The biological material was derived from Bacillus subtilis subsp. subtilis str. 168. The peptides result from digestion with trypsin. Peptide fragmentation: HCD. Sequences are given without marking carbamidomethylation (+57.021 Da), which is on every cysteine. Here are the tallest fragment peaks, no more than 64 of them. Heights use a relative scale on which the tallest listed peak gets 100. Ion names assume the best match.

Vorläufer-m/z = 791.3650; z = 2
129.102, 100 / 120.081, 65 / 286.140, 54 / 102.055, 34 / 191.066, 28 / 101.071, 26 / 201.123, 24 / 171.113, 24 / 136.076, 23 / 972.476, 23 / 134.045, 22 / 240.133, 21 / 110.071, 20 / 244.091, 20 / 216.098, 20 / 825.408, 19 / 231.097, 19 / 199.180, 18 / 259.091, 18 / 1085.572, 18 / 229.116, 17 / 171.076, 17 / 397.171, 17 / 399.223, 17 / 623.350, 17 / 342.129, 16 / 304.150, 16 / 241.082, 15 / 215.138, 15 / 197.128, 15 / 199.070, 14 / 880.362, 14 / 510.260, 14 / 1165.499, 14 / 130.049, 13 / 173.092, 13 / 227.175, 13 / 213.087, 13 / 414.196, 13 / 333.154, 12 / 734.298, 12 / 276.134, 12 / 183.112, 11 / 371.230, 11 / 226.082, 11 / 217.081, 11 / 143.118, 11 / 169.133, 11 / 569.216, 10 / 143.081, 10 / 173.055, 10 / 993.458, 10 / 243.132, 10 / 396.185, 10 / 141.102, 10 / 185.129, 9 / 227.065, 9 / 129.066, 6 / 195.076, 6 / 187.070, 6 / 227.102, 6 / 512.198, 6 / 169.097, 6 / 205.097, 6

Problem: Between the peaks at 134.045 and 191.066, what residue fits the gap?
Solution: Spacing 57.021 -> glycine (G), residue mass 57.021.

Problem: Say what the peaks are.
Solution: {"y1 +D": 134.045, "y2 +G": 191.066, "y3 +I": 304.150, "b2 +EE": 259.091, "b8": 880.362, "b9 +L": 993.458, "b11 +GD": 1165.499, "y2-18": 173.055, "y3-18": 286.140, "y4-18": 399.223, "b2-18": 241.082, "b3-18": 342.129, "b7-18": 734.298, "a1": 102.055, "a2": 231.097, "internal-GFQ": 333.154, "internal-QLGD": 414.196, "imm Q": 101.071, "imm F": 120.081}

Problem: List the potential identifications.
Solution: EETSTGFQLGDLIGD
P(correct): 0.99
Not ruled out: none in contention

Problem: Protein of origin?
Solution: Small ribosomal subunit protein bS1 homolog (ypfD, P38494), residues 362 to 376.

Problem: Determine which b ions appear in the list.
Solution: b2, b8, b9 and b11.